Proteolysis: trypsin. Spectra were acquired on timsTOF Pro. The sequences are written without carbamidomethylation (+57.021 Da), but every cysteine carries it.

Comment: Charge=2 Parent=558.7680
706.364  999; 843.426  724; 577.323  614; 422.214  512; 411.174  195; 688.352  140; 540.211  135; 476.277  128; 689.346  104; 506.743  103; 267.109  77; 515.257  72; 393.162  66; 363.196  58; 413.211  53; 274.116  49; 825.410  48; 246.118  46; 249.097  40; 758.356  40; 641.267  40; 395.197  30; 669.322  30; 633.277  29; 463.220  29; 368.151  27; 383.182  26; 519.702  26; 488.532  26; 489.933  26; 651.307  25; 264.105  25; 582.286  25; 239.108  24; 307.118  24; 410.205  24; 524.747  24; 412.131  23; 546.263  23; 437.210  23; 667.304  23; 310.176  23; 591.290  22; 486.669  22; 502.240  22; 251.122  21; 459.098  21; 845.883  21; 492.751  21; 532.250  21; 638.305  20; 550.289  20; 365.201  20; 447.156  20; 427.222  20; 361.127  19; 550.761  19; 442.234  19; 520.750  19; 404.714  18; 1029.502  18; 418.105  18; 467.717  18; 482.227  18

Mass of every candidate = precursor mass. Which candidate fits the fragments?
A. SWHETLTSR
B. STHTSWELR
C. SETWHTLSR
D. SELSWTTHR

A; SWHETLTSR. b and y ions matched to peaks: 12 for A, 2 for B, 4 for C and 2 for D.

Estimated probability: 0.99
Ions assigned: 246.118 is a2, 249.097 is int. HE-18, 267.109 is int. HE, 274.116 is b2, 363.196 is y3, 368.151 is int. HET, 383.182 is a3, 393.162 is b3-18, 411.174 is b3, 413.211 is y7-18^2, 422.214 is y7^2, 476.277 is y4, 506.743 is y8-17^2, 515.257 is y8^2, 540.211 is b4, 577.323 is y5, 641.267 is b5, 688.352 is y6-18, 689.346 is y6-17, 706.364 is y6, 825.410 is y7-18, 843.426 is y7, 1029.502 is y8